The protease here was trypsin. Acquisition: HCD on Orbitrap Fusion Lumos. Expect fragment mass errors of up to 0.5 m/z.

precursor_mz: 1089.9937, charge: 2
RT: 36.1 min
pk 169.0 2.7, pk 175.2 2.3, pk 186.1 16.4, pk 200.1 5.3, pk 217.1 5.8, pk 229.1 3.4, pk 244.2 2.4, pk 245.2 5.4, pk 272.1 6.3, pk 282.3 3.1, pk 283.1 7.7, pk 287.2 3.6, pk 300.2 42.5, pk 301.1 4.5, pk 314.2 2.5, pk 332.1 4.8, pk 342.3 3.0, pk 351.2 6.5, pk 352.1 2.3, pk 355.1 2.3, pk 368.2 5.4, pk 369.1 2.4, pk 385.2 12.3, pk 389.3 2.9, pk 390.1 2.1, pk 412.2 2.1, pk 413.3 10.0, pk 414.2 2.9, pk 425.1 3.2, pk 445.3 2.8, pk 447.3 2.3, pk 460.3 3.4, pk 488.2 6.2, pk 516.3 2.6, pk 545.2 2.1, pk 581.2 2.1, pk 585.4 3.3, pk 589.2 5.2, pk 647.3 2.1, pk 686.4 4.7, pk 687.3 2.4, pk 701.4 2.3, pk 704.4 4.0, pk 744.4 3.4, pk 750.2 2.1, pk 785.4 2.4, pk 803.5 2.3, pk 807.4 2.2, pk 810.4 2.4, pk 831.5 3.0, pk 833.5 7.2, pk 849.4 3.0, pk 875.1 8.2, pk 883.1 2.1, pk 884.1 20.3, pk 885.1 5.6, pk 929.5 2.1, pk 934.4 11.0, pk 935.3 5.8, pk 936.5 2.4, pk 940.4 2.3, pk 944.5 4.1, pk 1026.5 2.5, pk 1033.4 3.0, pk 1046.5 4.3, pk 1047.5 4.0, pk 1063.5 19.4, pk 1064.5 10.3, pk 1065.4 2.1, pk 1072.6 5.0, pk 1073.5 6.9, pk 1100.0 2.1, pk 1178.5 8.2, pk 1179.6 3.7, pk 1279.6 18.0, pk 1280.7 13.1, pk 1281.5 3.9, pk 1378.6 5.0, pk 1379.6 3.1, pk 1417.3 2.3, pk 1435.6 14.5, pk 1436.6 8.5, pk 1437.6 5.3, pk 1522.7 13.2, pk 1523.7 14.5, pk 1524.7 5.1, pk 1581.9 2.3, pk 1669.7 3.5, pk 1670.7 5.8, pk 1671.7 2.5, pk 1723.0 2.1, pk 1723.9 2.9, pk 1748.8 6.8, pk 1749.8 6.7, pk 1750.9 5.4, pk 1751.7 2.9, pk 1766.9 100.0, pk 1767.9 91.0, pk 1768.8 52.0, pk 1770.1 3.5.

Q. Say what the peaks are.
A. y1 +R = 175.2 | y4 +C[+57.0215]SY = 585.4 | y5 +T = 686.4 | y6 +F = 833.5 | y7 +T = 934.4 | y8 +E = 1063.5 | y9 +D = 1178.5 | y10 +T = 1279.6 | y11 +V = 1378.6 | y12 +G = 1435.6 | y13 +S = 1522.7 | y14 +F = 1669.7 | y15 +P = 1766.9 | y15++ = 884.1 | y16++ +I = 940.4 | b2 +AN = 186.1 | b3 +N = 300.2 | b4 +I = 413.3 | b7 +PFS = 744.4 | y8-NH3 = 1046.5 | y15-H2O = 1748.8 | y15-H2O++ = 875.1 | b2-NH3 = 169.0 | b3-NH3 = 283.1 | a3 = 272.1 | a4 = 385.2 | b4 13C = 414.2 | y5 13C = 687.3 | y7 13C = 935.3 | y8 13C = 1064.5 | y9 13C = 1179.6 | y10 13C = 1280.7 | y11 13C = 1379.6 | y12 13C = 1436.6 | y13 13C = 1523.7 | y15 13C = 1767.9

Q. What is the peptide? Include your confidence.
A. ANNIPFSGVTDETFTC[+57.0215]SYR
Match confidence: 99%

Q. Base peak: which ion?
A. The m/z 1766.9 peak is y15, meaning the last 15 residues (PFSGVTDETFTCSYR), charge 1+.